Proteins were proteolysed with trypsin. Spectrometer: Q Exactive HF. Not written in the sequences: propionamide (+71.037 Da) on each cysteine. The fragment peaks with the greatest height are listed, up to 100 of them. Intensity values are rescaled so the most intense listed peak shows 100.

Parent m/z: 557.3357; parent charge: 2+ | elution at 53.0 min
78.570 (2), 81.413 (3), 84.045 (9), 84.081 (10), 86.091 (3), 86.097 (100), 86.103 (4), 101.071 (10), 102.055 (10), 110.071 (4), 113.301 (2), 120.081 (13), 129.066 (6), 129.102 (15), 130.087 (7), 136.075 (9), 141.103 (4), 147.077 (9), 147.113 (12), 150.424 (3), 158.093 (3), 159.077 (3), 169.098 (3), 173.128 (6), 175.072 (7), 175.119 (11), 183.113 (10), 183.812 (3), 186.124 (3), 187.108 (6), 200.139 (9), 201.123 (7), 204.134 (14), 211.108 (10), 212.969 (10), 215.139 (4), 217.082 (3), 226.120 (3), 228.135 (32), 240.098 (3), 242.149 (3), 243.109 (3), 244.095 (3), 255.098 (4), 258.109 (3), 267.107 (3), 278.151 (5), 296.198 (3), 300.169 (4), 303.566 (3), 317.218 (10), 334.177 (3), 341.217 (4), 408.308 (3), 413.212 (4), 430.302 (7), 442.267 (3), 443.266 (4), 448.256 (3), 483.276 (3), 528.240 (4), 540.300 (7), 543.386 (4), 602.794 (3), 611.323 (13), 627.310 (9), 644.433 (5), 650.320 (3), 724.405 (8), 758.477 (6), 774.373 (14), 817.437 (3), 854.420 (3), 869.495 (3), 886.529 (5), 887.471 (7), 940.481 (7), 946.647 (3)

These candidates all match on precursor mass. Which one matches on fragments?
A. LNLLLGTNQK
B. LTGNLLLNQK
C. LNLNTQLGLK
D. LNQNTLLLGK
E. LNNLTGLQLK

D, that is, LNQNTLLLGK.

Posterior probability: 0.99
Labelled peaks: 84.045 (imm Q-NH3); 84.081 (imm K-NH3); 86.097 (imm L/I); 101.071 (imm Q); 129.102 (y1-H2O); 130.087 (y1-NH3); 147.113 (y1); 186.124 (y2-H2O); 187.108 (y2-NH3); 200.139 (a2); 204.134 (y2); 211.108 (b2-NH3); 215.139 (int TL); 228.135 (b2); 243.109 (int NQ); 317.218 (y3); 430.302 (y4); 442.267 (int NTLL); 543.386 (y5); 644.433 (y6); 758.477 (y7); 886.529 (y8)
Probable co-eluting peptide: SSSEIYGLMK (2+), giving 175.072 (b2); 278.151 (y2); 448.256 (y4); 611.323 (y5); 724.405 (y6); 940.481 (y8)